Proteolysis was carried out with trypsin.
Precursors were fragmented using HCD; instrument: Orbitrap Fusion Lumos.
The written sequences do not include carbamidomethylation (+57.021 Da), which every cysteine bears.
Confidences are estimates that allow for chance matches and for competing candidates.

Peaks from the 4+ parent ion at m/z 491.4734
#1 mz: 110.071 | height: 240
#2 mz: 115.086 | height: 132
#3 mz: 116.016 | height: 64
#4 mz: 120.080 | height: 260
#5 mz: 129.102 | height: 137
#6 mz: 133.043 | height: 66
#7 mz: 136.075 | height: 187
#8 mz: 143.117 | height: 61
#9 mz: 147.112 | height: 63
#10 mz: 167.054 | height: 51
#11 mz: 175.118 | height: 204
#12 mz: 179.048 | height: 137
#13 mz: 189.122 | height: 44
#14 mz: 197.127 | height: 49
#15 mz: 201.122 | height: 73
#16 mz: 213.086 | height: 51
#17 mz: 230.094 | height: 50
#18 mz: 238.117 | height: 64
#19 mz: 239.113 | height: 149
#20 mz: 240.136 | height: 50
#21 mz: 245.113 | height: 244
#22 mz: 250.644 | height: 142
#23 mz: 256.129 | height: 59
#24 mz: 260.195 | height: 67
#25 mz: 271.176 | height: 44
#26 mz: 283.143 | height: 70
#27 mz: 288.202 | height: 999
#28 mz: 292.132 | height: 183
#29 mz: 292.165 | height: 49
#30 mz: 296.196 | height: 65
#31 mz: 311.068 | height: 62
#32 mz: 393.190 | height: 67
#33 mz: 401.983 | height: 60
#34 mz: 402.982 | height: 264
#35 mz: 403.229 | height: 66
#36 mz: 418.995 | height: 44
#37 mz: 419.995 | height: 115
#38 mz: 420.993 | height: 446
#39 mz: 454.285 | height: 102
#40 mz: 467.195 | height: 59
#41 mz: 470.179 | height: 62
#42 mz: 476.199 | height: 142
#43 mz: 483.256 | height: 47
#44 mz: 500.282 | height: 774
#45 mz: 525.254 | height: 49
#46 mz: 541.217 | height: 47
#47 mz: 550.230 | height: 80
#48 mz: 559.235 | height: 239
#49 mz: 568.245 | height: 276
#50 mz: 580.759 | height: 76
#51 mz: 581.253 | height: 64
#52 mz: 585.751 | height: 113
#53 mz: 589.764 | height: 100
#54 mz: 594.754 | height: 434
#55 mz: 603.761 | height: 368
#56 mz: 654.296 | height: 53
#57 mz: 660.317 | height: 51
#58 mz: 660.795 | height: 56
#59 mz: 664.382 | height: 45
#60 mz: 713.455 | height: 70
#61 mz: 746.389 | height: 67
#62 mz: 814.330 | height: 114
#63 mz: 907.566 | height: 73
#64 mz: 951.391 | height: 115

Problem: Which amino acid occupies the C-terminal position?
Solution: Arginine, written R.

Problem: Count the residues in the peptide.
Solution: It contains 17 residues.

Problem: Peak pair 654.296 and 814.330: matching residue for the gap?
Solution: Subtraction gives 160.034, which matches the residue mass of cysteine (C) with carbamidomethylation (160.031).

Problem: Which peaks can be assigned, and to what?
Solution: 175.118 y(1) +R | 288.202 y(2) +L | 403.229 y(3) +D | 500.282 y(4) +P | 250.644 y(4)++ | 660.317 y(5) +C | 239.113 b(2) +HT | 470.179 b(4) +CA | 541.217 b(5) +A | 654.296 b(6) +L | 814.330 b(7) +C | 951.391 b(8) +H | 476.199 b(8)++ | 568.245 b(10)++ +PS | 603.761 b(11)++ +A | 271.176 y(2)-NH3 | 483.256 y(4)-NH3 | 467.195 b(8)-H2O++ | 594.754 b(11)-H2O++ | 213.086 internal PD | 238.117 internal PSA-H2O | 256.129 internal PSA | 393.190 internal HPSA | 110.071 Imm-H | 133.043 Imm-C(cam)

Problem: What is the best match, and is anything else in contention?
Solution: HTCAALCHPSAPCPDLR
Estimated confidence: 99%
Runners-up: nothing close

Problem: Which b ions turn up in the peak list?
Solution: b2, b4, b5, b6, b7, b8, b10 and b11.

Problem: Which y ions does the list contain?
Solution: y1, y2, y3, y4 and y5.

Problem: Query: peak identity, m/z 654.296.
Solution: Assignment for m/z 654.296: b(6), i.e. the first 6 residues (HTCAAL), charge 1+.